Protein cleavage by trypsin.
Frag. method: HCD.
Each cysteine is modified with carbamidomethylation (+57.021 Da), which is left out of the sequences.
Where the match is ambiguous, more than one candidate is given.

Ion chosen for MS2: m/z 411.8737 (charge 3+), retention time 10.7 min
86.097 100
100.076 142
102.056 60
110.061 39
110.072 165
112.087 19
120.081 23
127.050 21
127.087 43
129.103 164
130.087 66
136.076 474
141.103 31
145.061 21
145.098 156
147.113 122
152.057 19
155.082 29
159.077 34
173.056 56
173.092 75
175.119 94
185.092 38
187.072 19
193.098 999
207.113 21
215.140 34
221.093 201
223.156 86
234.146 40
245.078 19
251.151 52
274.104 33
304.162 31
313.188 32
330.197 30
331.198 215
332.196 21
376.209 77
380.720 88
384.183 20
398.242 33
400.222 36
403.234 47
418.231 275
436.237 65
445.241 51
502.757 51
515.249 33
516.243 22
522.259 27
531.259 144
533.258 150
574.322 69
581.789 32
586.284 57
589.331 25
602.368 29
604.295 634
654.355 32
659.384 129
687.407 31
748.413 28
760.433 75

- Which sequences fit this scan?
  ATGDETGAKVER
Assignment confidence: secure

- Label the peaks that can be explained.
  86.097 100 ?
100.076 142 ?
102.056 60 imm(E)
110.061 39 ?
110.072 165 ?
112.087 19 imm(R-NH3)
120.081 23 ?
127.050 21 ?
127.087 43 ?
129.103 164 ?
130.087 66 ?
136.076 474 ?
141.103 31 ?
145.061 21 ?
145.098 156 a2+
147.113 122 ?
152.057 19 ?
155.082 29 b2-H2O+
159.077 34 ?
173.056 56 ?
173.092 75 b2+
175.119 94 y1+
185.092 38 ?
187.072 19 ?
193.098 999 ?
207.113 21 ?
215.140 34 ?
221.093 201 ?
223.156 86 ?
234.146 40 ?
245.078 19 ?
251.151 52 ?
274.104 33 ?
304.162 31 y2+
313.188 32 ?
330.197 30 y6++
331.198 215 ?
332.196 21 ?
376.209 77 ?
380.720 88 y7++
384.183 20 ?
398.242 33 ?
400.222 36 ?
403.234 47 y3+
418.231 275 ?
436.237 65 y8-H2O++
445.241 51 y8++
502.757 51 y9++
515.249 33 ?
516.243 22 ?
522.259 27 y10-H2O++
531.259 144 ?
533.258 150 ?
574.322 69 ?
581.789 32 y11++
586.284 57 ?
589.331 25 ?
602.368 29 y5+
604.295 634 ?
654.355 32 ?
659.384 129 y6+
687.407 31 ?
748.413 28 ?
760.433 75 y7+

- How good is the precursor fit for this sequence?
  With a calculated m/z of 411.8738, the error comes to -0.3 ppm.

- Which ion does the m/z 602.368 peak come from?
  The identity of the m/z 602.368 peak is y5+: the last 5 residues (AKVER), charge 1+.

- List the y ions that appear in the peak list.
  y1, y2, y3, y5, y6, y7, y8, y9 and y11.

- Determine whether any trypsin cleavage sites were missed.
  1, C-terminal to K9.